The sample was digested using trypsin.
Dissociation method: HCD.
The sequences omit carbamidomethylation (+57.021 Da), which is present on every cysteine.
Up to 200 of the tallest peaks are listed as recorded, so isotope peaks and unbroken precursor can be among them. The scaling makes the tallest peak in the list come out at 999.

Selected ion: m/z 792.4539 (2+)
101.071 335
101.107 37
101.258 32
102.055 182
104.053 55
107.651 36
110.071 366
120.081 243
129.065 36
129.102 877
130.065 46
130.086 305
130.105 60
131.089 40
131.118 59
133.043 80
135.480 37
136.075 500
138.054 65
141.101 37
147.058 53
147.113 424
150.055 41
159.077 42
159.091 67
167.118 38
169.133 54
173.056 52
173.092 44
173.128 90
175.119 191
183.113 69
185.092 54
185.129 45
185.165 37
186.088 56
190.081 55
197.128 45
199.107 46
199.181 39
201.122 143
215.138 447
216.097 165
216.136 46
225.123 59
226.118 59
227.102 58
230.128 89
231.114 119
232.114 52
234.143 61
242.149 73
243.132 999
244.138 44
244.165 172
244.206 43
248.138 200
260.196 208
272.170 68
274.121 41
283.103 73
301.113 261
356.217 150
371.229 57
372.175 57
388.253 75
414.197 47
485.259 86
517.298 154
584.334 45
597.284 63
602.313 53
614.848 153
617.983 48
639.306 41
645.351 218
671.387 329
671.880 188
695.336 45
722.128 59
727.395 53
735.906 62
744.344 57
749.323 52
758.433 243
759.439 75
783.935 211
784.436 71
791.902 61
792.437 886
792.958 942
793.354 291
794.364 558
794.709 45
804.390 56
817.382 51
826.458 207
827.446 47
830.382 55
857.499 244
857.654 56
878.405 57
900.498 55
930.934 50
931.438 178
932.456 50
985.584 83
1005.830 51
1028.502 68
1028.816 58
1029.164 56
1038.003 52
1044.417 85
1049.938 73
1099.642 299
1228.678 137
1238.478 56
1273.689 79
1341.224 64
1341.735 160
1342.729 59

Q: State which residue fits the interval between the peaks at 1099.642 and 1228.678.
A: Difference 129.036, in line with glutamate (E) (residue mass 129.043).

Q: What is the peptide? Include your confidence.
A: LEIENKVLQEQLK (0.99)

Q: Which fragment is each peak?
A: 147.113 is y1; 260.196 is y2; 388.253 is y3; 517.298 is y4; 645.351 is y5; 758.433 is y6; 857.499 is y7; 985.584 is y8; 1099.642 is y9; 1228.678 is y10; 614.848 is y10++; 671.387 is y11++; 735.906 is y12++; 243.132 is b2; 356.217 is b3; 485.259 is b4; 727.395 is b6; 826.458 is b7; 129.102 is y1-H2O; 130.086 is y1-NH3; 371.229 is y3-NH3; 225.123 is b2-H2O; 215.138 is a2; 783.935 is precursor-NH3++; 372.175 is internal EIE; 101.071 is immonium Q; 101.107 is immonium K; 102.055 is immonium E; 130.105 is y1-H2O iso1; 131.089 is y1-NH3 iso1; 244.138 is b2 iso1; 759.439 is y6 iso1; 784.436 is precursor-NH3++ iso1